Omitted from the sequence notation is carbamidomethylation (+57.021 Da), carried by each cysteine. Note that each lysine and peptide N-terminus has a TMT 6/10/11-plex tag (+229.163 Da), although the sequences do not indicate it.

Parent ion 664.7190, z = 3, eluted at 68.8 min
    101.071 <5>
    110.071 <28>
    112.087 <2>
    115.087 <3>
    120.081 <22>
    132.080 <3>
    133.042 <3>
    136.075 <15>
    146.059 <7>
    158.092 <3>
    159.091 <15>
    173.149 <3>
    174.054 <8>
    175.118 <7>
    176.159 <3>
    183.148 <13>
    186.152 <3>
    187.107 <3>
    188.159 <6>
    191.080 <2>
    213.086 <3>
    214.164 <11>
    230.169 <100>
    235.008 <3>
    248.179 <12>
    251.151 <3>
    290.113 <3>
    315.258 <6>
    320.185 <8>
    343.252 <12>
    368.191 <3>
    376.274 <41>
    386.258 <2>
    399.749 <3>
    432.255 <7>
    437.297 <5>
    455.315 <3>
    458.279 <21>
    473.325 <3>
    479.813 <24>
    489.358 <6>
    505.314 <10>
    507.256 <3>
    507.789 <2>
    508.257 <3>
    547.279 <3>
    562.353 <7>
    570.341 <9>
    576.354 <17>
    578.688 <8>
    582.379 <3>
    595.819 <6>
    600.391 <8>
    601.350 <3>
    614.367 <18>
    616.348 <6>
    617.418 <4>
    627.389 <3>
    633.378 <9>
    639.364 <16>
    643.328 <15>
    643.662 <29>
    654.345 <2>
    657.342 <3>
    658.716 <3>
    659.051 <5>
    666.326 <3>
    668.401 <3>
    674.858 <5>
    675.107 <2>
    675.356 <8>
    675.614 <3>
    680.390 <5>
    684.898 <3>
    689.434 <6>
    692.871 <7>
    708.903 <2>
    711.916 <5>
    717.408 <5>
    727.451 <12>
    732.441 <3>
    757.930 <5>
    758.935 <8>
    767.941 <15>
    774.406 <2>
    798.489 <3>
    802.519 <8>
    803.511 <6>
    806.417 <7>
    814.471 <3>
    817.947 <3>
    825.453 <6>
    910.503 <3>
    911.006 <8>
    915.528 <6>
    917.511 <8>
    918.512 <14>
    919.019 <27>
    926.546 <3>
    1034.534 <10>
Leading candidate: IDTGW[Trp->Kynurenin]LDRLIAEK
Match confidence: 90%
Elemental formula: C84[13C]8H152N20[15N]2O26
Precursor mass error: -5.3 ppm
Matched intensity: 40%
Backbone bonds with an ion: 10 of 12
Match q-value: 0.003
Source protein: Acetyl-CoA carboxylase 1 (Acaca, Q5SWU9)
Protein positions: 607-619
Organism: Mus musculus
Residues the ladder does not order: T3-G4, L6-D7
Interpreted peaks:
- tag ion, 230.17
- y1, 376.27
- y6++, 479.81
- b2, 458.28
- y3, 576.35
- imm. W, 159.09
- y11++, 767.94
- b1, 343.25
- y2, 505.31
- b7, 1034.53
- y5, 802.52
- y11-H2O++, 758.94
- b5, 806.42
- a1, 315.26
- y4, 689.43
- y12++, 825.45
- b4, 616.35
- b8++, 595.82
- y9-NH3++, 680.39
- precursor-NH3+++, 659.05
- precursor-H2O+++, 658.72
- imm. R-NH3, 112.09
- b10++, 708.90

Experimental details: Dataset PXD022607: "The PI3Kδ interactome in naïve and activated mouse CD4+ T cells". The sample material stems from Mus musculus. The sample: material: CD4+ T cell blasts; extract: streptavidin affinity purification; mixed: p110δ-AviTag vs control pull-down, unstimulated vs TCR-stimulated. Proteolysis was carried out with trypsin. Setup: Q Exactive Plus, HCD.